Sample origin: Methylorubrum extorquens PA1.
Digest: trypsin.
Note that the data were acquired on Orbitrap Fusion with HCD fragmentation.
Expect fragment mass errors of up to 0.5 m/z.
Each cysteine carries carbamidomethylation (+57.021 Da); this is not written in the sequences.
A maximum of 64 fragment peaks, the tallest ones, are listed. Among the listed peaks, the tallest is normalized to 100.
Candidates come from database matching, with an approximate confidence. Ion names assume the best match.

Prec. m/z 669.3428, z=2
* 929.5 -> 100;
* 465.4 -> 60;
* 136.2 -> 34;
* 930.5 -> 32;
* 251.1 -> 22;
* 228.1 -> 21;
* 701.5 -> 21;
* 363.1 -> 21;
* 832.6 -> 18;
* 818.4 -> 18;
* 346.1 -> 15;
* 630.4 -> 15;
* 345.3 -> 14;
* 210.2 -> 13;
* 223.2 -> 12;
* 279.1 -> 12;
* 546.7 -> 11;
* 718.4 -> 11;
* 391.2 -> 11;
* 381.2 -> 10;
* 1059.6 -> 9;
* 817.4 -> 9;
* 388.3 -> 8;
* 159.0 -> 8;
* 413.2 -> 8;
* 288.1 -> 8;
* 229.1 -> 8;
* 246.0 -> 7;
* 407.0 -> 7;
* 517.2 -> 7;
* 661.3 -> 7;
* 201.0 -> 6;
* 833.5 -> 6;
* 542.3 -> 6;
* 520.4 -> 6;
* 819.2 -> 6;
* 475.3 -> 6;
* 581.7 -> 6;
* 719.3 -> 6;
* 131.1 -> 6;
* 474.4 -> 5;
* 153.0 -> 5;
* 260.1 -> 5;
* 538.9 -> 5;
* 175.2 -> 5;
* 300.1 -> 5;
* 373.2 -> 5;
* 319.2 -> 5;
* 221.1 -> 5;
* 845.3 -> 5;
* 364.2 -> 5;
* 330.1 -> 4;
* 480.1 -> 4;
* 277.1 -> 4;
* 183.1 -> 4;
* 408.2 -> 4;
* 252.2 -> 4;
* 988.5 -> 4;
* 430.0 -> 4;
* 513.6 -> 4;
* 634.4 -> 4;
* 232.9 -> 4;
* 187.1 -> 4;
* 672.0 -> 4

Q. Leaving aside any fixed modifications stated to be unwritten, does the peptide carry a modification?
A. No, nothing to report.

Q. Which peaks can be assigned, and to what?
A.
260.1  y2
388.3  y4
517.2  y5
630.4  y6
701.5  y7
832.6  y8
929.5  y9
465.4  y9^2
546.7  y10^2
159.0  b2
246.0  b3
228.1  b3-H2O
391.2  b4-H2O
131.1  a2
381.2  a4
136.2  immonium Y
833.5  y8 iso1
930.5  y9 iso1

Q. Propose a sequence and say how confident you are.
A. GTSYPMALEGALK
Confidence: very high, 99%
Other contenders: none found

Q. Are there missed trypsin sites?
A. It has none.

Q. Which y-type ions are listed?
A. y2, y4, y5, y6, y7, y8, y9 and y10.